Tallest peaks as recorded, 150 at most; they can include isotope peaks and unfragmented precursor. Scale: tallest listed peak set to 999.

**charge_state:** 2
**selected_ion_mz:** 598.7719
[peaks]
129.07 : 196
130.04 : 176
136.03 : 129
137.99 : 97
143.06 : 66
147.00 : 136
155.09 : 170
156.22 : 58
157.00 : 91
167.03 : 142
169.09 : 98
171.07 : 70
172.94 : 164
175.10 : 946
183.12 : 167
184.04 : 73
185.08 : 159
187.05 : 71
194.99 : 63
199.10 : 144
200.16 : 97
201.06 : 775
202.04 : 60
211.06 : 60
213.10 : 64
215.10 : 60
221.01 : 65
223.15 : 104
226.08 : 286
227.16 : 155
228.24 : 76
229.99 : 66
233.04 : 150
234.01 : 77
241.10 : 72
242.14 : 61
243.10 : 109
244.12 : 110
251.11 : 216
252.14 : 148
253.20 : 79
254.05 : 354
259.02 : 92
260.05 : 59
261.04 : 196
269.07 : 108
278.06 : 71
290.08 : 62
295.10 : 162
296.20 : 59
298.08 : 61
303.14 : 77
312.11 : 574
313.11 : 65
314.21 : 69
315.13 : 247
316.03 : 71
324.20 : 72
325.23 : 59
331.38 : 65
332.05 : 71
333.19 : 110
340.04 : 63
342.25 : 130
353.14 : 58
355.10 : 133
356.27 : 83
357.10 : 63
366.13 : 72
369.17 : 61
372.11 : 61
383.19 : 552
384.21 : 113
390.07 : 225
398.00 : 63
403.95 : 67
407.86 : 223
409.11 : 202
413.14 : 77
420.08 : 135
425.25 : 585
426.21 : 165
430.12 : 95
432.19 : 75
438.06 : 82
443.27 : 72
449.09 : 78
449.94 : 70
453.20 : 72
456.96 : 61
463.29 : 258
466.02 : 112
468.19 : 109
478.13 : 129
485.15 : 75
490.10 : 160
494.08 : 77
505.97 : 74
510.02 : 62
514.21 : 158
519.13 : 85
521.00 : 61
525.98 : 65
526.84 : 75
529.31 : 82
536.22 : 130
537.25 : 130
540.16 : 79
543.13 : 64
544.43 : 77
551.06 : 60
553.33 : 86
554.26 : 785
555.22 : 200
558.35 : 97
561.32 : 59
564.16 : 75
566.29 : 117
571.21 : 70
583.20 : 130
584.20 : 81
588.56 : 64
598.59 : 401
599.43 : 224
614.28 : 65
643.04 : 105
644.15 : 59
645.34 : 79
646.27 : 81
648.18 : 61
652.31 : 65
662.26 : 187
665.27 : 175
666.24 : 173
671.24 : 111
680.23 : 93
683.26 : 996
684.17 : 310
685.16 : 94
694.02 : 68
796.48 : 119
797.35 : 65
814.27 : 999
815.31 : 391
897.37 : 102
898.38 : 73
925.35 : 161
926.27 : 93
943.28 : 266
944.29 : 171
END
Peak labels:
* 175.10 = y1
* 312.11 = y2
* 425.25 = y3
* 554.26 = y4
* 683.26 = y5
* 342.25 = y5^2
* 814.27 = y6
* 943.28 = y7
* 183.12 = b2
* 254.05 = b3
* 383.19 = b4
* 514.21 = b5
* 295.10 = y2-NH3
* 536.22 = y4-H2O
* 665.27 = y5-H2O
* 925.35 = y7-H2O
* 366.13 = b4-NH3
* 155.09 = a2
* 226.08 = a3
* 355.10 = a4
* 384.21 = b4 13C
* 426.21 = y3 13C
* 555.22 = y4 13C
* 684.17 = y5 13C
* 815.31 = y6 13C
* 926.27 = y7-H2O 13C
* 944.29 = y7 13C
Top candidate: [Ammonia-loss]-QAAEMEELHR (99%)
Mods: ammonia loss on the N-terminus; Elemental formula: C49H77N15O18S; Theoretical neutral mass: 1195.5292 Da; Explained intensity: 42%; Bonds covered: 8 of 9; Observed mass: 1195.529 Da

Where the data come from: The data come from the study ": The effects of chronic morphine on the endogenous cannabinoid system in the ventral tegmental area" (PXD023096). The sample is from Rattus norvegicus. Conditions of this sample: strain: Sprague Dawley; material: ventral tegmental area tissue; extract: RIPA lysate, SDS-PAGE in-gel trypsin digest. The mass spectrometer was Orbitrap Fusion Lumos. The fragment scans are low resolution (about ±0.5 m/z).